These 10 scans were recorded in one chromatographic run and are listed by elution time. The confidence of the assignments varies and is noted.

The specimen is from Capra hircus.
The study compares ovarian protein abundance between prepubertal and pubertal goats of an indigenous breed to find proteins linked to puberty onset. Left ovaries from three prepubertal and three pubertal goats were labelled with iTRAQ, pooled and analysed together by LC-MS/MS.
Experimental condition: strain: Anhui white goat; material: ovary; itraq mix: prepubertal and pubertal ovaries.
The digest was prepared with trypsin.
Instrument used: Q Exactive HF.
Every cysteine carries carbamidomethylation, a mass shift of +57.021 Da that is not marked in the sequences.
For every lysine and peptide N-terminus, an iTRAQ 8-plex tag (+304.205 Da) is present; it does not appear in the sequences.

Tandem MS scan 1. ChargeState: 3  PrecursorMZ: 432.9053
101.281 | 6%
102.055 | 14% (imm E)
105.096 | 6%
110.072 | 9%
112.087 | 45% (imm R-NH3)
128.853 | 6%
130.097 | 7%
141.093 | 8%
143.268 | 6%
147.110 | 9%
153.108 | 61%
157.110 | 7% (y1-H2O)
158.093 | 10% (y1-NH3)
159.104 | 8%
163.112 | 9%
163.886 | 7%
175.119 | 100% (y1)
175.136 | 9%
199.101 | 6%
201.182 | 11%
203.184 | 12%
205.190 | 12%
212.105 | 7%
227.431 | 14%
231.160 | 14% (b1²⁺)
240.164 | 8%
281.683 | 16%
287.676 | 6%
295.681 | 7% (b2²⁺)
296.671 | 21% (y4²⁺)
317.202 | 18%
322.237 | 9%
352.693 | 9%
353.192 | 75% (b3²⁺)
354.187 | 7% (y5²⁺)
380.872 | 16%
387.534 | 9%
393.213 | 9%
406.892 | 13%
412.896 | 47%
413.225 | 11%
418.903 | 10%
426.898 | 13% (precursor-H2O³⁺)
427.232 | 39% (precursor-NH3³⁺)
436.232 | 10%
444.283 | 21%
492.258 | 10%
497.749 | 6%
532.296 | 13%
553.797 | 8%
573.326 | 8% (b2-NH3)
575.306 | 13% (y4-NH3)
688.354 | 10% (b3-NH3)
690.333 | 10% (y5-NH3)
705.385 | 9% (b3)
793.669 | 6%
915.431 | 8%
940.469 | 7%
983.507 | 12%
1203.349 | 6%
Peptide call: REDFNRR (35%); other (65%)

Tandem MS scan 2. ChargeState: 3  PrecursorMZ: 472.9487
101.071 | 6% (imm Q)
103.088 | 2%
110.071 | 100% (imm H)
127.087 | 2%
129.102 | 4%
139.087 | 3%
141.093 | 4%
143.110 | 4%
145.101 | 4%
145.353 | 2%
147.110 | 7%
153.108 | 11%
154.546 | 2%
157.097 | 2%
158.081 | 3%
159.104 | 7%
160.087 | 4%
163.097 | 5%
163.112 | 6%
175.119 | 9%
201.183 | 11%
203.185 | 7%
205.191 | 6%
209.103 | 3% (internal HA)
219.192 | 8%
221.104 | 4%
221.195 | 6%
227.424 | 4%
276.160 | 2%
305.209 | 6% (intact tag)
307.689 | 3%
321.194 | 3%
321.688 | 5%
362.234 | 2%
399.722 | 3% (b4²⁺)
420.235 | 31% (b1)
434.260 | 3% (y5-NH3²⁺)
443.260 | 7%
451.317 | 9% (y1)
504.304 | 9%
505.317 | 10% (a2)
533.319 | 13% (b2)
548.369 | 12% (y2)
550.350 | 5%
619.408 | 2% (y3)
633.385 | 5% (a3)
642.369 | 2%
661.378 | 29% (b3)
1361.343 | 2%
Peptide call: DIQHAPK (90%)
Monoisotopic mass: 1415.8346 Da
Cleavages seen: 6 of 6
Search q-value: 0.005

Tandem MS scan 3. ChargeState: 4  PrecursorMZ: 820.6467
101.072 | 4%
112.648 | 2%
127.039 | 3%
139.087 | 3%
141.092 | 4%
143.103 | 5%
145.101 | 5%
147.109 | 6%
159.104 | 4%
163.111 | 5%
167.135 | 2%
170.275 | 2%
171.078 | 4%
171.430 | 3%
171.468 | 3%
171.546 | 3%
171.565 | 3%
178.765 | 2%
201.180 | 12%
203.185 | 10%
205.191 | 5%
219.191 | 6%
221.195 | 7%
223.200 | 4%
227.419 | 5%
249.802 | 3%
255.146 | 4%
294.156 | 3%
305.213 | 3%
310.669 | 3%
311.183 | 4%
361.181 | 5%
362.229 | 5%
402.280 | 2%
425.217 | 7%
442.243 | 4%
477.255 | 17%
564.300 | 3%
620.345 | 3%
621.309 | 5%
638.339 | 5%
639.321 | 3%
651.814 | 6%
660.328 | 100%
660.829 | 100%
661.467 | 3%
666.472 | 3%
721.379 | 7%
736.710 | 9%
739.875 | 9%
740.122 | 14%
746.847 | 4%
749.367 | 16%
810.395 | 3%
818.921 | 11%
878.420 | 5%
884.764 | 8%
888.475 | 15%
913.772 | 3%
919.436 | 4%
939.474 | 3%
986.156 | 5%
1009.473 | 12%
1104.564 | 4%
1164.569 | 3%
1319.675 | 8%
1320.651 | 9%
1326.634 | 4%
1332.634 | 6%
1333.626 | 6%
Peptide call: unidentified

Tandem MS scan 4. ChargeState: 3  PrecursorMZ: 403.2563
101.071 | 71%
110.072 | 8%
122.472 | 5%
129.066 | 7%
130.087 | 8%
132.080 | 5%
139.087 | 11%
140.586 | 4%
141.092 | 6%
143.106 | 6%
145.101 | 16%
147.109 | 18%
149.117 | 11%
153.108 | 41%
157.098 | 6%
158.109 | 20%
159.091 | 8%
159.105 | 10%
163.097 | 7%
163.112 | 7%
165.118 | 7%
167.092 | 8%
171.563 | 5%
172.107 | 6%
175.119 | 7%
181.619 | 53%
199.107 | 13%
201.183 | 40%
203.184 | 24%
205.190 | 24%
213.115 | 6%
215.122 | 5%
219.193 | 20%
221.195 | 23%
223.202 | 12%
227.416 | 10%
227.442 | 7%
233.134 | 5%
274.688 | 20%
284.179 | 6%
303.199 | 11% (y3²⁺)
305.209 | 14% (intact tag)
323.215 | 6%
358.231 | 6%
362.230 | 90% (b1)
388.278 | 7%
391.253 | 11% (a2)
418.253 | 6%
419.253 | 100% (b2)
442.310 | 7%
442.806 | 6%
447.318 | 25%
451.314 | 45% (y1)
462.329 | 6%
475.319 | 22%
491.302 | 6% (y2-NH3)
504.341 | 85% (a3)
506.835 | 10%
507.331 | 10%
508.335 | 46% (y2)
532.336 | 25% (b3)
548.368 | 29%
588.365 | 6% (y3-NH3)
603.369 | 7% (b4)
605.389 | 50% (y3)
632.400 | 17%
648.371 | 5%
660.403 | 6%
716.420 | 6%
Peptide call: GGIAPGK (85%); other (15%)
Monoisotopic mass: 1206.7546 Da
Cleavages seen: 6 of 6
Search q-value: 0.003

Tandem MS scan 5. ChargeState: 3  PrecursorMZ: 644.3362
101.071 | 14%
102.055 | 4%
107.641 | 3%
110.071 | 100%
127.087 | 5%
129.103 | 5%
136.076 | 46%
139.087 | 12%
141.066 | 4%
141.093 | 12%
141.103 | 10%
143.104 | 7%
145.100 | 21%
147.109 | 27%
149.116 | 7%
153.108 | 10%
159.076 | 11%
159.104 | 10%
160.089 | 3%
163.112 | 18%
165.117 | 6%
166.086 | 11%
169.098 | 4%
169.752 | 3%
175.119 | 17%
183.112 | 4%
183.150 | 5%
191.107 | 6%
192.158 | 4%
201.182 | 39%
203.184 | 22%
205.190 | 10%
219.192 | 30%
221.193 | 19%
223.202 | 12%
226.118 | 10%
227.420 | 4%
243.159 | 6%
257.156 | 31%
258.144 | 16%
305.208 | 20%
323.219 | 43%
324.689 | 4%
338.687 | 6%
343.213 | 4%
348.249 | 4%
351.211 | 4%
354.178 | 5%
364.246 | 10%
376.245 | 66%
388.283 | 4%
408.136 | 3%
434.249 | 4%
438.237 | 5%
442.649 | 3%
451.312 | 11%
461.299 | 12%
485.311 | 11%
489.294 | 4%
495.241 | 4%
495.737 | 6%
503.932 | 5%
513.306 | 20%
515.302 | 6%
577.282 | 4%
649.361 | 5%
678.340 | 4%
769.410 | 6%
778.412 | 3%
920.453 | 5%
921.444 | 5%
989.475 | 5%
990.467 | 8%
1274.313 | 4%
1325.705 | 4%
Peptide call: not identified

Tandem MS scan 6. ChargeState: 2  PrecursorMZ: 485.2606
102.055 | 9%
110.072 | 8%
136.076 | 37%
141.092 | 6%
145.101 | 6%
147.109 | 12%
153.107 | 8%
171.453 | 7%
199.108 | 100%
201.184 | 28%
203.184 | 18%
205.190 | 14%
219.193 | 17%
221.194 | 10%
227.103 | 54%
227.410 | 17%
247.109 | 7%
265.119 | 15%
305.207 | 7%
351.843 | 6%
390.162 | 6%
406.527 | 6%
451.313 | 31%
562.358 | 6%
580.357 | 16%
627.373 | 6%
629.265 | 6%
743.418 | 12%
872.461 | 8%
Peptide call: no confident match

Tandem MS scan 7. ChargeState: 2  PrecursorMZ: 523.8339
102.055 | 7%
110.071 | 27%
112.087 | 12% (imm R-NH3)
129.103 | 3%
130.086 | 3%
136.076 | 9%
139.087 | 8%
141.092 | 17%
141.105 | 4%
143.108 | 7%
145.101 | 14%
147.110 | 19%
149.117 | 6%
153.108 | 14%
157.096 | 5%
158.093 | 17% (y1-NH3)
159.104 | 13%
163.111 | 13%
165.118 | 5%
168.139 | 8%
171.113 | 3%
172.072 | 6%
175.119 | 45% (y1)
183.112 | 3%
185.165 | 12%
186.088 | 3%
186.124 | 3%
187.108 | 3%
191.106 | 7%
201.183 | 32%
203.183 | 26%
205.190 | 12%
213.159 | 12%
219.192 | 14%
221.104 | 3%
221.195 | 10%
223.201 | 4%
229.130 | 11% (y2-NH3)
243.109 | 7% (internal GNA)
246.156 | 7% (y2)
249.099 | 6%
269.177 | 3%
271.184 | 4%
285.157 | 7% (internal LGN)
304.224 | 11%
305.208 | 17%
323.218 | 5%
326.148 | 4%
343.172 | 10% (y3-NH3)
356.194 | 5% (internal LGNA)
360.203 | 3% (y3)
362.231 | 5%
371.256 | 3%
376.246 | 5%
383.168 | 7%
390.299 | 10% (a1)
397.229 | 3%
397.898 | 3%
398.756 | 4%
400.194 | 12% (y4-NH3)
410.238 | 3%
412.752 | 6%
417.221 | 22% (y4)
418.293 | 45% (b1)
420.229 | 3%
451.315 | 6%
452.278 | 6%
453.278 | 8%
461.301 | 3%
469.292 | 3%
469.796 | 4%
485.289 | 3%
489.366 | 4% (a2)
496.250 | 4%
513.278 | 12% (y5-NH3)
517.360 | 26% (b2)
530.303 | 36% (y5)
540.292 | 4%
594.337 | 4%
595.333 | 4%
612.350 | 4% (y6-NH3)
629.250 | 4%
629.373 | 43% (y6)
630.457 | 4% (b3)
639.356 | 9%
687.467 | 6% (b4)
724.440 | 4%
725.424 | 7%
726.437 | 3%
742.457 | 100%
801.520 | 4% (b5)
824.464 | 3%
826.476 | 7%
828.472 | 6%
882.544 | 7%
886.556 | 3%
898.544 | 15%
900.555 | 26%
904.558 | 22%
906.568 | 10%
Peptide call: LVLGNAR (90%)
Monoisotopic mass: 1045.6551 Da
Cleavages seen: 6 of 6
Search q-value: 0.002

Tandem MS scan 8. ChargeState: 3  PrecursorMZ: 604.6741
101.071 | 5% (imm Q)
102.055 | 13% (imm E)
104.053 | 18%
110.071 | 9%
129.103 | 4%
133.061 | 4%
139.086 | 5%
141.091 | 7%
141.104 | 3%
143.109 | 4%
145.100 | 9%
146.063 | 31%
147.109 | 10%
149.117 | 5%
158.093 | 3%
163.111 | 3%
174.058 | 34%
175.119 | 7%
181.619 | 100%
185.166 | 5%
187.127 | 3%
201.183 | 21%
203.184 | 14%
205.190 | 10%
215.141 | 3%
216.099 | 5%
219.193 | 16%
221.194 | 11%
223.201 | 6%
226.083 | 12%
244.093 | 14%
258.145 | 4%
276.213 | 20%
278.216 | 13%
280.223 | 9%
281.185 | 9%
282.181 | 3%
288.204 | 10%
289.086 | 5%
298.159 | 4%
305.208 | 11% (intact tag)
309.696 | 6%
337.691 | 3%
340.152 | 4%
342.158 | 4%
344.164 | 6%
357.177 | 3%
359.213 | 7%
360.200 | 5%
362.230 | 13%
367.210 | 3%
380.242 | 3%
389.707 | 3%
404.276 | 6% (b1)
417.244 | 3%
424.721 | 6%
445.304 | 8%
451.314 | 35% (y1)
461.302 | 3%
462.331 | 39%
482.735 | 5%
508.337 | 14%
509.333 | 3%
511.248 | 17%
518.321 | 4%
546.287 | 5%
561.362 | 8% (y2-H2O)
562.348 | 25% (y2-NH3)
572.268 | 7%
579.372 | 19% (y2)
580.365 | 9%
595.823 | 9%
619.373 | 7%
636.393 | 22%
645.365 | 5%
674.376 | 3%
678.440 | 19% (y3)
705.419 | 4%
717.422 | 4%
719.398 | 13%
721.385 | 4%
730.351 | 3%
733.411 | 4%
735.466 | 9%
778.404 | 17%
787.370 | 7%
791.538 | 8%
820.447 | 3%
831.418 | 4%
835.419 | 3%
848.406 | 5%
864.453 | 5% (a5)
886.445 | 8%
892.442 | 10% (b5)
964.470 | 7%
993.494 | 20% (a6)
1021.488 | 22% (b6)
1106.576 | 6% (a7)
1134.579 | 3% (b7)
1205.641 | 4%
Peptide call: VEEETELVQK (35%); other (65%)

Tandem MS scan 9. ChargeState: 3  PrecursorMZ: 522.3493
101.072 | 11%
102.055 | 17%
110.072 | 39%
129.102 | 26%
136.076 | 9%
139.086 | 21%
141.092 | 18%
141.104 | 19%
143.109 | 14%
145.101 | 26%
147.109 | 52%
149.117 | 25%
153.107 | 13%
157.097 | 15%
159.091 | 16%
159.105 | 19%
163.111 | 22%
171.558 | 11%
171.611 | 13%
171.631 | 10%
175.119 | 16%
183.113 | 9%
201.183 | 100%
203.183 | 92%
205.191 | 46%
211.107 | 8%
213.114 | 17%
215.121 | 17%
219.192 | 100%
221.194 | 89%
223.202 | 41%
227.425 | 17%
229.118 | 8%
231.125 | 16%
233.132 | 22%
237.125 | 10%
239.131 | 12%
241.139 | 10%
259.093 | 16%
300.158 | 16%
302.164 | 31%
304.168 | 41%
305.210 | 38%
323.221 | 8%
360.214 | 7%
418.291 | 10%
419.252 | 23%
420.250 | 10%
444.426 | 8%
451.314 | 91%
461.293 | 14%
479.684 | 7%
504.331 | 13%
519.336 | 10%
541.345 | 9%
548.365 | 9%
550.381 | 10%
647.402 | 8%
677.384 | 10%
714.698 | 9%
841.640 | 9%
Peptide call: no confident match

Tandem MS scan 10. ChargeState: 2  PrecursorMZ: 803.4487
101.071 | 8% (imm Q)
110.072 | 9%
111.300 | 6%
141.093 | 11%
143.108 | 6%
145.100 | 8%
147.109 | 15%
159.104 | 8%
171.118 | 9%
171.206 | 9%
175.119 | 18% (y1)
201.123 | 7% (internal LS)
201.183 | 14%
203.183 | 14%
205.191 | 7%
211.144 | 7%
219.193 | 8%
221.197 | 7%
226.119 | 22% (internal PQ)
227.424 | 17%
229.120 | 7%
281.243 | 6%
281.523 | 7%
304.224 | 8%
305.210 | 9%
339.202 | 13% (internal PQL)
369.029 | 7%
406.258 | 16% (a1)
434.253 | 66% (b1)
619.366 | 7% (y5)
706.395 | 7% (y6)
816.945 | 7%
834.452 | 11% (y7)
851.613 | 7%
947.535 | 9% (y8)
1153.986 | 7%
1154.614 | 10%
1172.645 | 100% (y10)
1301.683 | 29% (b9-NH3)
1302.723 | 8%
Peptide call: EPQLQSMLSLR (90%)
Monoisotopic mass: 1604.8863 Da
Cleavages seen: 6 of 10
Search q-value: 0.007